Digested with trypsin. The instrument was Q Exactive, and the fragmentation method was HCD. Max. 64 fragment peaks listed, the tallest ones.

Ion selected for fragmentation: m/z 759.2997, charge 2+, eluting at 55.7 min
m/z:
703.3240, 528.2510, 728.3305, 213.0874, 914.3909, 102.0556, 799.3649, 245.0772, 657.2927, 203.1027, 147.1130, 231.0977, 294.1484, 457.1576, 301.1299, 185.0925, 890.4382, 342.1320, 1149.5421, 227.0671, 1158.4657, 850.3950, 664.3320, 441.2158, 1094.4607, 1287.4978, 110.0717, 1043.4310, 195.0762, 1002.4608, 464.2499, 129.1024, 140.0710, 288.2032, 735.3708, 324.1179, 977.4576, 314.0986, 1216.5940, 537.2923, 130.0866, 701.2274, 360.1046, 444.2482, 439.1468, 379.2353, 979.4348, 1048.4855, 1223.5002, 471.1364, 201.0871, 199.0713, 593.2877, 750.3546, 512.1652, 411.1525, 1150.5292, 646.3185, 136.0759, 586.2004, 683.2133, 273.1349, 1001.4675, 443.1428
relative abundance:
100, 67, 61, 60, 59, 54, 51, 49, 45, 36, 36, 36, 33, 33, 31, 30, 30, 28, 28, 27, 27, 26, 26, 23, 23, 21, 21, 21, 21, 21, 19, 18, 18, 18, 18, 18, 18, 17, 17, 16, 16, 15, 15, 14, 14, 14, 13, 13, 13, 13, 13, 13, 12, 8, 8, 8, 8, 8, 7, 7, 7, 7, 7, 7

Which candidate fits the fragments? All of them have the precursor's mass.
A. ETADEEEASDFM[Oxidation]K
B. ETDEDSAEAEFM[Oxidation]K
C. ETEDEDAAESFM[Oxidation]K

Candidate C.

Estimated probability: 99%
Assignments: a1 = 102.0556, y1-H2O = 129.1024, y1-NH3 = 130.0866, y1 = 147.1130, internal AE = 201.0871, a2 = 203.1027, b2-H2O = 213.0874, internal ED-H2O = 227.0671, b2 = 231.0977, internal ED = 245.0772, y2 = 294.1484, b3-H2O = 342.1320, internal DED = 360.1046, y3 = 441.2158, b4-H2O = 457.1576, y4-CH4SO = 464.2499, y4 = 528.2510, b5-H2O = 586.2004, y5 = 657.2927, y6-CH4SO = 664.3320, b6-H2O = 701.2274, y6 = 728.3305, y7-CH4SO = 735.3708, y7 = 799.3649, y8-CH4SO = 850.3950, y8 = 914.3909, y9-CH4SO = 979.4348, y9 = 1043.4310, y10-CH4SO = 1094.4607, y10 = 1158.4657, y11-CH4SO = 1223.5002, y11 = 1287.4978